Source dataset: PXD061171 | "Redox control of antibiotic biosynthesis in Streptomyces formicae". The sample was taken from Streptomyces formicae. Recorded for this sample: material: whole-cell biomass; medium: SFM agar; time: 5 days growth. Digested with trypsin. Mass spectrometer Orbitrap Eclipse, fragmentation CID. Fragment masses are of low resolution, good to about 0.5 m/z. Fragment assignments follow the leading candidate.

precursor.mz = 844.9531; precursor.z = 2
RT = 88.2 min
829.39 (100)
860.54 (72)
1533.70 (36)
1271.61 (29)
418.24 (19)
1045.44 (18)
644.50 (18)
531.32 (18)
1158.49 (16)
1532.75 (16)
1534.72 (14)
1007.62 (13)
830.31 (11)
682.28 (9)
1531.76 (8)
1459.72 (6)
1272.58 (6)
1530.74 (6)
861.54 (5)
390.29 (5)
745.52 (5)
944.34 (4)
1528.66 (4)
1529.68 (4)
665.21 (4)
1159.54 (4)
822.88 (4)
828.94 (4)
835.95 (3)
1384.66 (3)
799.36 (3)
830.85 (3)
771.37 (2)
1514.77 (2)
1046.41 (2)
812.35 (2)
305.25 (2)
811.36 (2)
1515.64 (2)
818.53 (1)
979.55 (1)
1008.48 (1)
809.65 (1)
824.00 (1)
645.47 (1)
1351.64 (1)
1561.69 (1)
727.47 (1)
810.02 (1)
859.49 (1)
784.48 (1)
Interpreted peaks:
y5	682.28
y6 +F	829.39
y7 +D	944.34
y8 +T	1045.44
y9 +I	1158.49
y10 +L	1271.61
b1 +(+304.21)-L	418.24
b2 +L	531.32
b3 +I	644.50
b4 +T	745.52
b5 +D	860.54
b6 +F	1007.62
b10	1514.77
y5-NH3	665.21
y6-H2O	811.36
b4-H2O	727.47
a1	390.29
precursor-H2O++	835.95
b3 M+1	645.47
y6 M+1	830.31
b5 M+1	861.54
b6 M+1	1008.48
y8 M+1	1046.41
y9 M+1	1159.54
y10 M+1	1272.58
b10 M+1	1515.64
Putative peptide: (+304.21)-LLITDFPSC(+57.02)YR
Confidence: confident
Modifications: a TMTpro tag on the N-terminus and carbamidomethylation on C9 | Molecular formula: C71[13C]7H122N16[15N]2O21S | Mass error: -0.7 ppm | Matched intensity: 75% | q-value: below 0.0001 | Source protein: Putative lyase (KY5_8116, A0A291QNL3) | Species: Streptomyces formicae | Neutral mass: 1687.892 Da | Stretches of unproven order: P7-Y10